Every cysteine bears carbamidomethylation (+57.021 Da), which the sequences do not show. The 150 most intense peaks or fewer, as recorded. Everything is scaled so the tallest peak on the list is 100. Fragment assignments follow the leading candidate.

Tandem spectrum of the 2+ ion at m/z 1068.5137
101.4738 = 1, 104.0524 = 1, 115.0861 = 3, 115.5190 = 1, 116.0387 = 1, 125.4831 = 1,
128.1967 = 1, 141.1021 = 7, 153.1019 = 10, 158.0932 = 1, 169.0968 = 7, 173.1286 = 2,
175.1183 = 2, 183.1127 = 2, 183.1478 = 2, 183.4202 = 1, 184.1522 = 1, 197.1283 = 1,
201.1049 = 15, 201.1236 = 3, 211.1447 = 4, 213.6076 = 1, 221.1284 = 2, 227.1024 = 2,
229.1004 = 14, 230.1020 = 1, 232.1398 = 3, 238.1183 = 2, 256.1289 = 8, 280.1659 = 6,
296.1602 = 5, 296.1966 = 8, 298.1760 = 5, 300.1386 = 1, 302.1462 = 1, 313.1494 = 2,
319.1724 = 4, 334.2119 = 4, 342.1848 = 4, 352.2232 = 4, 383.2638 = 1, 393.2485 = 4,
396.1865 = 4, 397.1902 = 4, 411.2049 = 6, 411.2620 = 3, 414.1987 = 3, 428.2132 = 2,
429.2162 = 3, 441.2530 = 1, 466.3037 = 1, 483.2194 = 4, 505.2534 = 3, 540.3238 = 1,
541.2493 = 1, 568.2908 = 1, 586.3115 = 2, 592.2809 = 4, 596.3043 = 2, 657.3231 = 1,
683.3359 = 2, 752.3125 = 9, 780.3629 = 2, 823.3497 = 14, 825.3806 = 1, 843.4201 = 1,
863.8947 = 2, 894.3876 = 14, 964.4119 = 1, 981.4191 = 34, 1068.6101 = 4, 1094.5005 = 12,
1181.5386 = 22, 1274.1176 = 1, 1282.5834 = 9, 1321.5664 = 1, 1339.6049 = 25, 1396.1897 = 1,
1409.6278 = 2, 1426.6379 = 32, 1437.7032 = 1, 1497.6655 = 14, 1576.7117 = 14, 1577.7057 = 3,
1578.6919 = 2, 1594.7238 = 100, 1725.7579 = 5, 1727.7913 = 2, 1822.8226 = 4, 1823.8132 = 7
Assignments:
y1 +R	175.12
y2 +G	232.14
y3 +S	319.17
y4 +W	505.25
y5 +S	592.28
y6 +C	752.31
y7 +A	823.35
y8 +A	894.39
y9 +S	981.42
y10 +L	1094.50
y11 +S	1181.54
y12 +T	1282.58
y13 +G	1339.60
y14 +S	1426.64
y15 +A	1497.67
y16 +P	1594.72
y17 +M	1725.76
y18 +P	1822.82
b2 +LS	201.12
b4 +LP	411.26
y1-NH3	158.09
y3-NH3	302.15
y16-H2O	1576.71
b2-H2O	183.11
b3-H2O	296.20
b4-H2O	393.25
a2	173.13
a4	383.26
internal PA-CO	141.10
internal PA	169.10
internal LP-CO	183.15
internal PM-CO	201.10
internal LP	211.14
internal PM	229.10
internal PAS-H2O	238.12
internal PAS	256.13
internal SLP-H2O	280.17
internal SLP	298.18
internal MPA	300.14
internal PASG	313.15
internal LPM	342.18
internal PMPA	397.19
internal PASGT	414.20
internal SLPM	429.22
M immonium	104.05
internal PM isotope	230.10
y16-H2O isotope	1577.71
y18 isotope	1823.81
Best candidate: LSLPMPASGTSLSAACSWSGR (99%)
Molecular formula: C90H146N26O30S2
Calculated mass: 2135.0140 Da
Share of listed intensity explained: 84%
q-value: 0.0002
Neutral mass: 2135.013 Da
Order taken from the database: L1-S2

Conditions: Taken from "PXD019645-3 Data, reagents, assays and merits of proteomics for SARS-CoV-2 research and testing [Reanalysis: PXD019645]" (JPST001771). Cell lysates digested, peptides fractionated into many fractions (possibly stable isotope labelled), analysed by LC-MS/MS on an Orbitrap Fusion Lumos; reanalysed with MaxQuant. The sample: material: cells. Enzymatic digestion was performed using trypsin. Measurements were performed with Orbitrap Fusion Lumos as the instrument.